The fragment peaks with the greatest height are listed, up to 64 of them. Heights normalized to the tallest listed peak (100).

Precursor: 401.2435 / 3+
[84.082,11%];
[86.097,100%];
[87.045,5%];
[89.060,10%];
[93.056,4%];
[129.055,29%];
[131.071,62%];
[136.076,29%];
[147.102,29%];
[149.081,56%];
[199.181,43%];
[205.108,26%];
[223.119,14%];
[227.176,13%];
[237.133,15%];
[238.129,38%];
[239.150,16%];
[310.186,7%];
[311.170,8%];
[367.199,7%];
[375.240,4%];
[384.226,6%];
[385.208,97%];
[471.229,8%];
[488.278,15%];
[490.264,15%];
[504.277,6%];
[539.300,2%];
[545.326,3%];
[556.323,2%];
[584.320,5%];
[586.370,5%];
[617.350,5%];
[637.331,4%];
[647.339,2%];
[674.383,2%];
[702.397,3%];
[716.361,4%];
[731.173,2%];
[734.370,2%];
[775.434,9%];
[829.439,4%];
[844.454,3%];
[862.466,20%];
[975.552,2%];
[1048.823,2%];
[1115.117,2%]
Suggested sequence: LLLSTERLEK - fairly high, 90%
PTMs: none; Calculated monoisotopic mass: 1200.7078 Da; Mass error: +0.7 ppm; Matched intensity: 29%; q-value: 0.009; Protein: Calcium-dependent protein kinase 4 (CDPK4, Q8IBS5); Residues: 457-466; Precursor neutral mass: 1200.709 Da
Annotation: 674.383 y(5), 775.434 y(6), 862.466 y(7), 975.552 y(8), 488.278 y(8)++, 227.176 b(2), 844.454 y(7)-H2O, 199.181 a(2), 84.082 Imm-K-NH3, 86.097 Imm-L/I

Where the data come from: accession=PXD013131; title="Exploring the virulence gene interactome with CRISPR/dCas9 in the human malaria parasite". The sample is from Plasmodium falciparum 3D7. Formaldehyde cross-linked ring-stage parasites, nuclear chromatin sonicated, anti-HA immunoprecipitation of dCas9-3HA, on-bead trypsin/LysC digestion, C18 StageTip desalting; nanoLC-MS/MS data-dependent label-free on Q Exactive HF-X. Sample conditions: strain: 3D7. Proteins were proteolysed with trypsin. Spectra were acquired by HCD fragmentation; the instrument was Q Exactive HF-X.